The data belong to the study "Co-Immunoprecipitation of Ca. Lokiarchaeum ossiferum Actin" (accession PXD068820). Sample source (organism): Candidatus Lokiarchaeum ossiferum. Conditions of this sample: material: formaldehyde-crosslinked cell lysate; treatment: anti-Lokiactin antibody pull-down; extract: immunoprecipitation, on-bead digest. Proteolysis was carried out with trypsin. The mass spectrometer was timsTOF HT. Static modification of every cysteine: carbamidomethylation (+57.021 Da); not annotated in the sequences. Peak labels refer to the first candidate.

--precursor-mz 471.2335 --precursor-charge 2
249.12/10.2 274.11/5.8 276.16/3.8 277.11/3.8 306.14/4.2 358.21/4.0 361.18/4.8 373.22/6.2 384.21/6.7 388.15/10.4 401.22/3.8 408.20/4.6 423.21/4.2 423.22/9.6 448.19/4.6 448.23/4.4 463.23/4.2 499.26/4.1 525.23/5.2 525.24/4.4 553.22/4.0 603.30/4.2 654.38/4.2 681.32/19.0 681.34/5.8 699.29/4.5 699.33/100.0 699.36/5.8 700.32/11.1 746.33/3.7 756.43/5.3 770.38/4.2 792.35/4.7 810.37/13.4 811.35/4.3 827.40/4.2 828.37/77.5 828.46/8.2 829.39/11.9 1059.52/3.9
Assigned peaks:
- y2, 276.16
- y3, 423.22
- y5-H2O, 681.32
- y5, 699.33
- y6-H2O, 810.37
- y6-NH3, 811.35
- y6, 828.37
Peptide candidates: {"LEEFFEK": "95%"}
Chemical formula: C45H64N8O14; Calculated mass: 940.4542 Da; Matched intensity: 56%; Bond coverage: 4 of 6; Protein: DUF11 domain-containing protein (NEF87_004105, A0ABY6HWE5); Residues: 69-75; Organism: Candidatus Lokiarchaeum; Residues the ladder does not order: E3-F4, E6-K7